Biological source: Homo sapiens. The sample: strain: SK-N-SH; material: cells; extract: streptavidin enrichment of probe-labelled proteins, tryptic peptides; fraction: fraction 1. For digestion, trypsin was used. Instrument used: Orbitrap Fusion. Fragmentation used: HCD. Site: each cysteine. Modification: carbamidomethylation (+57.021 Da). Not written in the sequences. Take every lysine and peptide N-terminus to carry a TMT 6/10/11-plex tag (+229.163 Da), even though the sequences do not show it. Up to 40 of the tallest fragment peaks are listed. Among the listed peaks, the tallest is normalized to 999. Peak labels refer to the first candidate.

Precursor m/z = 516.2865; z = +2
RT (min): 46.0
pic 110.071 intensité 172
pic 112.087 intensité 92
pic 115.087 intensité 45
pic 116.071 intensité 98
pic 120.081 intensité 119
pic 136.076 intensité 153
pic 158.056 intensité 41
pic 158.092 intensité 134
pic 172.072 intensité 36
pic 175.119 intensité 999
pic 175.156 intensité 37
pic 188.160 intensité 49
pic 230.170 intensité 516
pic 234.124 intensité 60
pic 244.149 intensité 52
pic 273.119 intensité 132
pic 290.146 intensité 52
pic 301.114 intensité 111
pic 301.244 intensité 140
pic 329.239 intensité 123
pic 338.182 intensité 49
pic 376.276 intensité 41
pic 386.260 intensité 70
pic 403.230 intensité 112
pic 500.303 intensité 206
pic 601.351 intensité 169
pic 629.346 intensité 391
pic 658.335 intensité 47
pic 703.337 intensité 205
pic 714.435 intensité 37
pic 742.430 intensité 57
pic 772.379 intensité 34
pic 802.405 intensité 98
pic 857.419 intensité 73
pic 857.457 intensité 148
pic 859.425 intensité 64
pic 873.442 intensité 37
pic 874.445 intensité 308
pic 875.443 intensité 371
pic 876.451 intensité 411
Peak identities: 175.119 [y1], 230.170 [whole tag], 629.346 [b4], 500.303 [b3], 703.337 [y6], 601.351 [a4], 857.457 [b6], 301.244 [a1], 158.092 [y1-NH3], 273.119 [y2-NH3], 329.239 [b1], 403.230 [y3], 301.114 [int. GNE], 112.087 [R-NH3 immonium], 386.260 [b2], 742.430 [b5], 290.146 [y2], 714.435 [a5], 172.072 [int. GN]
Putative IDs:
1. VGNEIDR (99%)
Formula: C40[13C]4H75N12[15N]O15
Calculated mass: 1030.5610 Da
Mass error: -2.5 ppm
Intensity explained: 61%
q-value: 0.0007
From protein: Alpha-N-acetylgalactosaminide alpha-2,6-sialyltransferase 3 (ST6GALNAC3, Q8NDV1)
Protein positions: 94-100
Measured neutral mass: 1030.558 Da
Order taken from the database: none